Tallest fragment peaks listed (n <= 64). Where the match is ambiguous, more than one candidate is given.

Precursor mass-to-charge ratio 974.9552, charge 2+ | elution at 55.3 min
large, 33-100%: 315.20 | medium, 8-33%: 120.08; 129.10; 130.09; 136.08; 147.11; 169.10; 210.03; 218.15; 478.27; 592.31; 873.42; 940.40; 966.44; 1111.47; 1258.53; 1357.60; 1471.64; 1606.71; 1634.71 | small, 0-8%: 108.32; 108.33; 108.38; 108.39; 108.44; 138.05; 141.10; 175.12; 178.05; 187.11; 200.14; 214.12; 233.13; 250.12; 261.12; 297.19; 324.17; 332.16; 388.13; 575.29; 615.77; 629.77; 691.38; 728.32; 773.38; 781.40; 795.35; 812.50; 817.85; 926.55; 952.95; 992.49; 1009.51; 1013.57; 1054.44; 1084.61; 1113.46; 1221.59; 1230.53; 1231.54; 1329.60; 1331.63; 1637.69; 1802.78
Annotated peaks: 147.11 (y1) | 218.15 (y2) | 315.20 (y3) | 478.27 (y4) | 592.31 (y5) | 691.38 (y6) | 1009.51 (y9) | 1221.59 (y11) | 781.40 (y14(2+)) | 388.13 (b3) | 728.32 (b6) | 940.40 (b8) | 1054.44 (b9) | 1111.47 (b10) | 1258.53 (b11) | 629.77 (b11(2+)) | 1357.60 (b12) | 1471.64 (b13) | 1634.71 (b14) | 817.85 (b14(2+)) | 129.10 (y1-H2O) | 130.09 (y1-NH3) | 200.14 (y2-H2O) | 297.19 (y3-H2O) | 575.29 (y5-NH3) | 992.49 (y9-NH3) | 1606.71 (a14) | 966.44 (p-NH3(2+)) | 141.10 (int. PA-CO) | 169.10 (int. PA) | 214.12 (int. VN) | 233.13 (int. YP-CO) | 261.12 (int. YP) | 332.16 (int. FPS) | 120.08 (immonium F) | 136.08 (immonium Y)
Top hit: C(pyrocam)PFPSRPDNGFVNYPAK - 70%

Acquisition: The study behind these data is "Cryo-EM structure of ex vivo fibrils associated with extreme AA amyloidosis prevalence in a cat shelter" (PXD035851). The sample derives from Felis catus. Conditions of this sample: strain: domestic short hair; material: kidney; health: AA amyloidosis with renal failure; setting: animal shelter. Proteolytic enzyme: trypsin. The fragmentation method was HCD, and the measurements were made on Q Exactive.